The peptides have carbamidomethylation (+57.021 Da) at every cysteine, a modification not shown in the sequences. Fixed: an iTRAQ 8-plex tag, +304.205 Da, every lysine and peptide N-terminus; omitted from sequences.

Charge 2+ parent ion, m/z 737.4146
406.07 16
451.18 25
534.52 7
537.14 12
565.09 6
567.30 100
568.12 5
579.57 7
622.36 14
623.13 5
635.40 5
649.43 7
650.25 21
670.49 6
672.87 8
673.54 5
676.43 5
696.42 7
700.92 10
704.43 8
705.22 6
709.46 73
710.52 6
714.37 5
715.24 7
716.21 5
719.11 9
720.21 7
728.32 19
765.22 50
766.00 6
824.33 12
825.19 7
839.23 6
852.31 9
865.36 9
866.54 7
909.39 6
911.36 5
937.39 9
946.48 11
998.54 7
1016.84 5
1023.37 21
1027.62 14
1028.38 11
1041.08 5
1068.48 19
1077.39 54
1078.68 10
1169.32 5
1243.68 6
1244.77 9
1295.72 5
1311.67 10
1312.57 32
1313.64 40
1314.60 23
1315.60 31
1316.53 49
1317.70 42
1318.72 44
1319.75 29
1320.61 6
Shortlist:
1) TMIDSGNK - 99%
Molecular formula: C48[13C]14H108N16[15N]2O20S | Calculated mass: 1472.8118 Da | Precursor mass error: +1.9 ppm | Intensity explained: 32% | Protein's organism: Saccharomyces cerevisiae | Observed mass: 1472.815 Da | Order taken from the database: none
Peak annotations:
406.07 16 b1
451.18 25 y1
534.52 7 unassigned
537.14 12 b2
565.09 6 y2
567.30 100 unassigned
568.12 5 unassigned
579.57 7 unassigned
622.36 14 y3 or a3
623.13 5 unassigned
635.40 5 unassigned
649.43 7 unassigned
650.25 21 b3
670.49 6 unassigned
672.87 8 unassigned
673.54 5 unassigned
676.43 5 unassigned
696.42 7 unassigned
700.92 10 unassigned
704.43 8 unassigned
705.22 6 unassigned
709.46 73 y4
710.52 6 y4+i
714.37 5 unassigned
715.24 7 unassigned
716.21 5 unassigned
719.11 9 unassigned
720.21 7 unassigned
728.32 19 parent-H2O(2+)
765.22 50 b4
766.00 6 unassigned
824.33 12 y5
825.19 7 y5+i
839.23 6 unassigned
852.31 9 b5
865.36 9 unassigned
866.54 7 unassigned
909.39 6 b6
911.36 5 unassigned
937.39 9 y6
946.48 11 unassigned
998.54 7 unassigned
1016.84 5 unassigned
1023.37 21 b7
1027.62 14 unassigned
1028.38 11 unassigned
1041.08 5 unassigned
1068.48 19 y7
1077.39 54 unassigned
1078.68 10 unassigned
1169.32 5 unassigned
1243.68 6 unassigned
1244.77 9 unassigned
1295.72 5 unassigned
1311.67 10 unassigned
1312.57 32 unassigned
1313.64 40 unassigned
1314.60 23 unassigned
1315.60 31 unassigned
1316.53 49 unassigned
1317.70 42 unassigned
1318.72 44 unassigned
1319.75 29 unassigned
1320.61 6 unassigned

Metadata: The biological source of the sample is Saccharomyces cerevisiae. Peptides were produced with trypsin as the protease. Dissociation method: CID. Fragment m/z values are accurate only to about 0.5.